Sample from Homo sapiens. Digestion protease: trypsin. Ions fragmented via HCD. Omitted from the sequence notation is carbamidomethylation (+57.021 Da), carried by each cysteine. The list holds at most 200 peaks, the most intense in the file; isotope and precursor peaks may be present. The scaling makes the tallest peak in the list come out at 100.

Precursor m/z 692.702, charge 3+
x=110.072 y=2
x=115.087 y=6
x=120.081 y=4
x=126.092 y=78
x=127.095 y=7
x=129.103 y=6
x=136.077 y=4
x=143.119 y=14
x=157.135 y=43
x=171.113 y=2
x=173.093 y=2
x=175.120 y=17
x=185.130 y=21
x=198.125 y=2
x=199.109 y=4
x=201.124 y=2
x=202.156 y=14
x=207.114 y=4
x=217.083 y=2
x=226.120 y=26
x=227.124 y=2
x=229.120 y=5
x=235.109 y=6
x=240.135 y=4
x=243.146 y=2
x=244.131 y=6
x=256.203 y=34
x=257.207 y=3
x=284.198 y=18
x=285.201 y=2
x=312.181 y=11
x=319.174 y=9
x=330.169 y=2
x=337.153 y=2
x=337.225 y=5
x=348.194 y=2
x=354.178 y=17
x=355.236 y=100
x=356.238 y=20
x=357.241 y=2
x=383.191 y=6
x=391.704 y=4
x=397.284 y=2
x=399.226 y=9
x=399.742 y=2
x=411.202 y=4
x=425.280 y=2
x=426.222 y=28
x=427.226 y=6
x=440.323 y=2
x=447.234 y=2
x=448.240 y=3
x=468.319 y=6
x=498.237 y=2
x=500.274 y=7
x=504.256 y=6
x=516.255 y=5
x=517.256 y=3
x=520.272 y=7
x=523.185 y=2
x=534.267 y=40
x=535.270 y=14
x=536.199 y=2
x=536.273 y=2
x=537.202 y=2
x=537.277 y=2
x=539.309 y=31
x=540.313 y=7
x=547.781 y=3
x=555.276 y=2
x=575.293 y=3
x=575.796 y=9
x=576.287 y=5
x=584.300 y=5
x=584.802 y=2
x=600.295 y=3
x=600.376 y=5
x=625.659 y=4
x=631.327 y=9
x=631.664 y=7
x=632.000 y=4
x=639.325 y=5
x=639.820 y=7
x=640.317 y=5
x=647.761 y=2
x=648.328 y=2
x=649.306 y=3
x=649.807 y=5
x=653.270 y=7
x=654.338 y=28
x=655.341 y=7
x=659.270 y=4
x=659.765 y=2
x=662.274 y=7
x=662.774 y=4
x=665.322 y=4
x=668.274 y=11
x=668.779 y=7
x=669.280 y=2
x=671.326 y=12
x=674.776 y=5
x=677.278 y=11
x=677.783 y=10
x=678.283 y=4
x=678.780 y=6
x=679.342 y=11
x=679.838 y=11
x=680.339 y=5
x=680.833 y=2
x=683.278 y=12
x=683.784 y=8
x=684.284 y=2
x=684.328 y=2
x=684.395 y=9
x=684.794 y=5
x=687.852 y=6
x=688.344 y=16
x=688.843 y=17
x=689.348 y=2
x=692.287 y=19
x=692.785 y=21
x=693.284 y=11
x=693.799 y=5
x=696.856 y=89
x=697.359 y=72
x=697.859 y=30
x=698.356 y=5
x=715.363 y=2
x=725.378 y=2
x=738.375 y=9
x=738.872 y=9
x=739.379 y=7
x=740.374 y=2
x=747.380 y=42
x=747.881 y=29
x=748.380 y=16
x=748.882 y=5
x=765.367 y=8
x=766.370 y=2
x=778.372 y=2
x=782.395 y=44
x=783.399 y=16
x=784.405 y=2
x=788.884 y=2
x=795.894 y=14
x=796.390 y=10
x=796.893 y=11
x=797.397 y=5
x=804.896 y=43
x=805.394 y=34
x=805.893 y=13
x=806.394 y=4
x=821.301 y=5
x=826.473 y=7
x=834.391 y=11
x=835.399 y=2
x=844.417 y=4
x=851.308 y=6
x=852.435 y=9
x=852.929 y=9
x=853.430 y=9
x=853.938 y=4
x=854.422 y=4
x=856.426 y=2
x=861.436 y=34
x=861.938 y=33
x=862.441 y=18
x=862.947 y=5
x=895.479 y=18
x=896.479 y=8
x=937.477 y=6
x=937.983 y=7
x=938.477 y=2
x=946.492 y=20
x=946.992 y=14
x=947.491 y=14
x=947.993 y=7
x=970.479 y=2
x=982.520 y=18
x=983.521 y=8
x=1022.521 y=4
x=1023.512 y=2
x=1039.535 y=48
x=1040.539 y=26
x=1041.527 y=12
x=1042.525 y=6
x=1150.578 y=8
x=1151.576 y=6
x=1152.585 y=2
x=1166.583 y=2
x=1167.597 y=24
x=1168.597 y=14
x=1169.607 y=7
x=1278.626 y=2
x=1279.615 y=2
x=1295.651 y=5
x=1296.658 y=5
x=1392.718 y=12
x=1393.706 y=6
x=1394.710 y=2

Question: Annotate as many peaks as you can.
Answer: 175.120: y1 | 312.181: y2 | 426.222: y3 | 539.309: y4 | 654.338: y5 | 782.395: y6 | 391.704: y6++ | 895.479: y7 | 448.240: y7++ | 982.520: y8 | 1039.535: y9 | 520.272: y9++ | 1167.597: y10 | 584.300: y10++ | 1295.651: y11 | 648.328: y11++ | 1392.718: y12 | 696.856: y12++ | 747.380: y13++ | 804.896: y14++ | 861.436: y15++ | 946.492: y16++ | 631.327: y16+++ | 185.130: b2 | 355.236: b3 | 468.319: b4 | 684.395: b6 | 765.367: y6-NH3 | 383.191: y6-NH3++ | 1022.521: y9-NH3 | 1150.578: y10-NH3 | 575.293: y10-H2O++ | 1278.626: y11-NH3 | 639.325: y11-H2O++ | 639.820: y11-NH3++ | 687.852: y12-H2O++ | 688.344: y12-NH3++ | 738.375: y13-H2O++ | 738.872: y13-NH3++ | 795.894: y14-H2O++ | 852.435: y15-H2O++ | 937.477: y16-H2O++ | 337.225: b3-H2O | 157.135: a2 | 440.323: a4 | 171.113: internal TP-CO | 198.125: internal PQ-CO | 199.109: internal TP | 201.124: internal SI | 217.083: internal DT | 226.120: internal PQ | 229.120: internal ID | 256.203: internal LK[Acetyl]-CO | 284.198: internal LK[Acetyl] | 330.169: internal IDT | 354.178: internal PQQ | 397.284: internal LK[Acetyl]I | 399.226: internal K[Acetyl]ID | 411.202: internal PQQG | 498.237: internal PQQGS | 500.274: internal K[Acetyl]IDT | 110.072: immonium H | 126.092: immonium K(ac)-NH3 | 143.119: immonium K(ac) | 127.095: immonium K(ac)-NH3 M+1 | 227.124: internal PQ M+1 | 257.207: internal LK[Acetyl]-CO M+1 | 285.201: internal LK[Acetyl] M+1 | 356.238: b3 M+1 | 357.241: b3 M+2 | 427.226: y3 M+1 | 540.313: y4 M+1 | 584.802: y10++ M+1 | 631.664: y16+++ M+1 | 632.000: y16+++ M+2 | 640.317: y11-NH3++ M+1 | 655.341: y5 M+1 | 688.843: y12-NH3++ M+1 | 689.348: y12-NH3++ M+2 | 697.359: y12++ M+1 | 697.859: y12++ M+2 | 698.356: y12++ M+3 | 739.379: y13-NH3++ M+1 | 747.881: y13++ M+1 | 748.380: y13++ M+2 | 748.882: y13++ M+3 | 766.370: y6-NH3 M+1 | 783.399: y6 M+1 | 784.405: y6 M+2 | 796.390: y14-H2O++ M+1 | 796.893: y14-H2O++ M+2 | 797.397: y14-H2O++ M+3 | 805.394: y14++ M+1 | 805.893: y14++ M+2 | 806.394: y14++ M+3 | 852.929: y15-H2O++ M+1 | 853.430: y15-H2O++ M+2 | 853.938: y15-H2O++ M+3 | 861.938: y15++ M+1 | 862.441: y15++ M+2 | 862.947: y15++ M+3 | 896.479: y7 M+1 | 937.983: y16-H2O++ M+1 | 938.477: y16-H2O++ M+2 | 946.992: y16++ M+1 | 947.491: y16++ M+2 | 947.993: y16++ M+3 | 983.521: y8 M+1 | 1040.539: y9 M+1 | 1151.576: y10-NH3 M+1 | 1152.585: y10-NH3 M+2 | 1168.597: y10 M+1 | 1169.607: y10 M+2 | 1296.658: y11 M+1

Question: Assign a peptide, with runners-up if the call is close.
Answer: ALK[Acetyl]IDTPQQGSIQDINHR - 95%; else [Acetyl]-ALKIDTPQQGSIQDINHR - 5%
The peaks do not settle the modification site.